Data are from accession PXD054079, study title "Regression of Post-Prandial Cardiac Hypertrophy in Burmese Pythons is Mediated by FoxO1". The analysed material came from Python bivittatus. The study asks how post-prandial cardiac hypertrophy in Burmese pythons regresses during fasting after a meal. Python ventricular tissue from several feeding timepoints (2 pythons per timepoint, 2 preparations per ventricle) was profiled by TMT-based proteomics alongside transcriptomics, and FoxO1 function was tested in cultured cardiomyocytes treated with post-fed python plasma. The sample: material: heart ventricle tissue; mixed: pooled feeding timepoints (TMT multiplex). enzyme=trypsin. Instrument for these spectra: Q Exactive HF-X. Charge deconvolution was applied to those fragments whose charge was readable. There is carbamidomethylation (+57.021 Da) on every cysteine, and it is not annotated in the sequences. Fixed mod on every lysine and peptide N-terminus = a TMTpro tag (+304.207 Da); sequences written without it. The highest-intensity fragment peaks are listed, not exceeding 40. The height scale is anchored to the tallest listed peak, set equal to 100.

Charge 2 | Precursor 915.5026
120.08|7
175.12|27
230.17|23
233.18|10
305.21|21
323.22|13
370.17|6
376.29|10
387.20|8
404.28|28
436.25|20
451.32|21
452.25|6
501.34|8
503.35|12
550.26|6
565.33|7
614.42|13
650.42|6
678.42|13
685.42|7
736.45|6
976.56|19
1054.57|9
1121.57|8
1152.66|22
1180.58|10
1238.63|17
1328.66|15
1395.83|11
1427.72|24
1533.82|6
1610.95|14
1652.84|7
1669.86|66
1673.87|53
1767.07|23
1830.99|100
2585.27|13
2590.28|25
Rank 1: VVFSSETLIYPDR
Chance of being right: 99%
Modifications: only the fixed ones
Elemental formula: C78[13C]7H133N17[15N]2O25
Calculated monoisotopic mass: 1828.9896 Da
Mass error: +0.6 ppm
Explained intensity: 21%
Bonds covered: 7 of 12
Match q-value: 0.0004
Protein match: Procollagen-lysine,2-oxoglutarate 5-dioxygenase 1 (PLOD1, A0A9F2RAH2)
Organism: Python bivittatus
Stretches of unproven order: S4-T7, P11-D12
Marked peaks:
imm. F: 120.08
y1: 175.12
cleaved tag: 305.21
y3-NH3: 370.17
a1: 376.29
y3: 387.20
b1: 404.28
b2: 503.35
y4: 550.26
b3: 650.42
b7: 1054.57
y10: 1180.58